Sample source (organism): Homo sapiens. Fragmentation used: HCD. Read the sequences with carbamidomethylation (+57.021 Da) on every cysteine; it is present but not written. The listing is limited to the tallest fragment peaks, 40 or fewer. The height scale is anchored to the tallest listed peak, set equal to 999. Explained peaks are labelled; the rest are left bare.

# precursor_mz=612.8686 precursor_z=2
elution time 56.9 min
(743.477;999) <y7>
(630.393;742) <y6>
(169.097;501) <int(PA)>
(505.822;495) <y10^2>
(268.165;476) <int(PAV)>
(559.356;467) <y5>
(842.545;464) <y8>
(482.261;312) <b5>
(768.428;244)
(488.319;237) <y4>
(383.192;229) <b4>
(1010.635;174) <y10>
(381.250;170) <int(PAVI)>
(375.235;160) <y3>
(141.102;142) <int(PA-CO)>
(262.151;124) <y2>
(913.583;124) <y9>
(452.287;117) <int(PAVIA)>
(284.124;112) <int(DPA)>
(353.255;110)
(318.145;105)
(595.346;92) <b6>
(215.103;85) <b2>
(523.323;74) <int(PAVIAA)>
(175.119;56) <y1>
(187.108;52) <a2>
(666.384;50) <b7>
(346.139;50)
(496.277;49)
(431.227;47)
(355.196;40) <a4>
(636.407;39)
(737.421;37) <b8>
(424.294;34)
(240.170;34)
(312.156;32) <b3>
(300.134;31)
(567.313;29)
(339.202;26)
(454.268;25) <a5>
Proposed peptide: VDPAVIAAIISR, near certain
Calculated mass: 1223.7238 Da; Precursor error: -0.9 ppm; Matched intensity: 89%; Source protein: Lysozyme g-like protein 2 (LYG2, Q86SG7); Residues: 93-104; Protein's organism: Homo sapiens; Neutral mass: 1223.723 Da; Stretches of unproven order: V1-D2